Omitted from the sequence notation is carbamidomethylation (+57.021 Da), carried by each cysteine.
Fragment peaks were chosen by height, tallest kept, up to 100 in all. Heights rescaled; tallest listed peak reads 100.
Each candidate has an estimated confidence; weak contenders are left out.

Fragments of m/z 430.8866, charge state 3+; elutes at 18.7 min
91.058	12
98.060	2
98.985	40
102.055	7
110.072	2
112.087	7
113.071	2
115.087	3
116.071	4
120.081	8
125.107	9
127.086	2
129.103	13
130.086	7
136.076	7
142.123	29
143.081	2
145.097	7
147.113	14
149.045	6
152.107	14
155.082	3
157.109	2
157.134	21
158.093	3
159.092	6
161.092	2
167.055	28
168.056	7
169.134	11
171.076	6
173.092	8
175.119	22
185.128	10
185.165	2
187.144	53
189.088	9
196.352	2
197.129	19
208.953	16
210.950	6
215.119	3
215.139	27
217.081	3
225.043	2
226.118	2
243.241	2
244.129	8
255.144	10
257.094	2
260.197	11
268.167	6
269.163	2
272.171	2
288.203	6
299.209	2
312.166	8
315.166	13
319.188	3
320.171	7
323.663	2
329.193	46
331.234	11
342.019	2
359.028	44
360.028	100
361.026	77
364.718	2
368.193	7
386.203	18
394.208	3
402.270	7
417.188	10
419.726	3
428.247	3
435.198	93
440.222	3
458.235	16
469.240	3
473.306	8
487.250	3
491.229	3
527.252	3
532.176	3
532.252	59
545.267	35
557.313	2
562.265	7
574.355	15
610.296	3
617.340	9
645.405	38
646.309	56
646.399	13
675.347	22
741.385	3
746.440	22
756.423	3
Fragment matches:
175.12  y1+ +R
272.17  y2+ +P
329.19  y3+ +G
458.24  y4+ +E
545.27  y5+ +S
646.31  y6+ +T
323.66  y6++
320.17  b2+ +RY
435.20  b3+ +D
532.25  b4+ +P
157.11  y1-H2O+
158.09  y1-NH3+
255.14  y2-NH3+
312.17  y3-NH3+
440.22  y4-H2O+
527.25  y5-H2O+
741.39  y7-H2O+
419.73  y8-H2O++
417.19  b3-H2O+
102.06  E immonium
112.09  R-NH3 immonium
136.08  Y immonium
Rank 1: RYDPLTSEGPR
Est. probability: 0.99
Could also be: none
Modifications: none
Monoisotopic mass: 1289.6364 Da
Precursor mass error: +1.2 ppm
Share of listed intensity explained: 31%
Backbone bonds with an ion: 9 of 10
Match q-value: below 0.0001
Protein: TonB1 protein (tonB1, A0A0H3C912)
Location: 11-21
Species: Caulobacter vibrioides
Residues whose order the peaks leave open: R1-Y2
Further peaks fit a co-eluting peptide: LTATAAAIK, charge 2, m/z 430.27; its peaks: y1+ 147.11, b2+ 215.14, y2+ 260.20, y3+ 331.23, y4+ 402.27, y5+ 473.31, y6+ 574.36, y8+ 746.44

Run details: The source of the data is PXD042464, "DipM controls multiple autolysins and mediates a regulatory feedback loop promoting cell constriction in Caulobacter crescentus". Sample organism: Caulobacter vibrioides. Sample details: strain: NA1000 derivative; material: cells; extract: anti-FLAG co-immunoprecipitation after formaldehyde crosslinking. For digestion, trypsin was used. MS2 spectra: HCD, acquired on Q Exactive Plus.